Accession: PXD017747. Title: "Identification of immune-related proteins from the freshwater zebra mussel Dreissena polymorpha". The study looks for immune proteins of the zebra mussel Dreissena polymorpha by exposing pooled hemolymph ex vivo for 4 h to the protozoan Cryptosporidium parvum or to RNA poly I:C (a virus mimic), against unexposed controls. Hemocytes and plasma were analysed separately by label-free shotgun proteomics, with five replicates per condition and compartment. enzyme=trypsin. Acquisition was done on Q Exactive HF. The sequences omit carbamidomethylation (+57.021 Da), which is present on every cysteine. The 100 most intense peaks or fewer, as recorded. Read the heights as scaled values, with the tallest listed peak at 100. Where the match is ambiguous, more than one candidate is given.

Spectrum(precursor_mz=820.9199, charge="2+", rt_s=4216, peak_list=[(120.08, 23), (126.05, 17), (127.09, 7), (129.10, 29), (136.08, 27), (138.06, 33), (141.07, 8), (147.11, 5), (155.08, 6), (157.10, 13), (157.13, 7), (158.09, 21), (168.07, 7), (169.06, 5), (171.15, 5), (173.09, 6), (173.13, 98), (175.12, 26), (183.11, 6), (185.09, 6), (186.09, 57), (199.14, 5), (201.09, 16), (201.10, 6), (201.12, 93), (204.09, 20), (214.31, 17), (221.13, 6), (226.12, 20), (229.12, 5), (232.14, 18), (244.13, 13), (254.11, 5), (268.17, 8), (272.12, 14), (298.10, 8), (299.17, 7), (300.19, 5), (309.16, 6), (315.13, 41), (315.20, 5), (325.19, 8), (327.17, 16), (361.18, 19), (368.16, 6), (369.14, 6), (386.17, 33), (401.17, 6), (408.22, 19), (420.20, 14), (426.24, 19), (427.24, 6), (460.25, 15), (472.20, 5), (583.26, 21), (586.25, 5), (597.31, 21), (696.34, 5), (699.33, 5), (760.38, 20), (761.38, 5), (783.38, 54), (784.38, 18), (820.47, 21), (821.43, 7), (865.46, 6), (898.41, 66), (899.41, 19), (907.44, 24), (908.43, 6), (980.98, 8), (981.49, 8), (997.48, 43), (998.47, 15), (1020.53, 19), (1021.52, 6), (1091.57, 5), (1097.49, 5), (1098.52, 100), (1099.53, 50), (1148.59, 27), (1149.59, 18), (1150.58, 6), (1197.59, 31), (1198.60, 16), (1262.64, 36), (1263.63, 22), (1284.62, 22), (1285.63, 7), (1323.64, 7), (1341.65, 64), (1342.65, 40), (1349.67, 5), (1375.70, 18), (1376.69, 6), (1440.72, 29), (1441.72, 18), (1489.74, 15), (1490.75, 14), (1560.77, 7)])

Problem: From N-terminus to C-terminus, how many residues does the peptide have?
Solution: Its length is 16 residues.

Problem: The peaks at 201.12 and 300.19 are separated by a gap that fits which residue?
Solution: A gap of 99.07 fits valine (V), residue mass 99.07.

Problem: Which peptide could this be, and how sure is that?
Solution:
1. TVVGSVTVDSIYGGMR (confidence 0.99)

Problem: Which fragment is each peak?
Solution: 1098.52: y10, 173.13: a2, 201.12: b2, 898.41: y8, 1341.65: y13, 783.38: y7, 1099.53: y10+i, 997.48: y9, 1342.65: y13+i, 1197.59: y11, 1440.72: y14, 129.10: internal-VG-CO, 136.08: imm(Y), 175.12: y1, 1284.62: y12, 158.09: y1-NH3, 583.26: y5, 226.12: internal-VGS-H2O, 426.24: b5-H2O, 899.41: y8+i, 784.38: y7+i, 1441.72: y14+i, 1198.60: y11+i, 998.47: y9+i, 420.20: y4, 157.10: internal-VG, 244.13: internal-VGS, 1323.64: y13-H2O, 1285.63: y12+i, 183.11: b2-H2O, 427.24: b5-H2O+i, 300.19: b3, 171.15: internal-VV-CO, 199.14: internal-VV

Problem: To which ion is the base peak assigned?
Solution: You are looking at y10 at m/z 1098.52, which corresponds to the last 10 residues (TVDSIYGGMR), charge 1+.

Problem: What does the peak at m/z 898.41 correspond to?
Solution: mz=898.41; ion=y8; description=the last 8 residues (DSIYGGMR), charge 1+

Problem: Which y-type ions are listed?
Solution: y1, y4, y5, y7, y8, y9, y10, y11, y12, y13 and y14.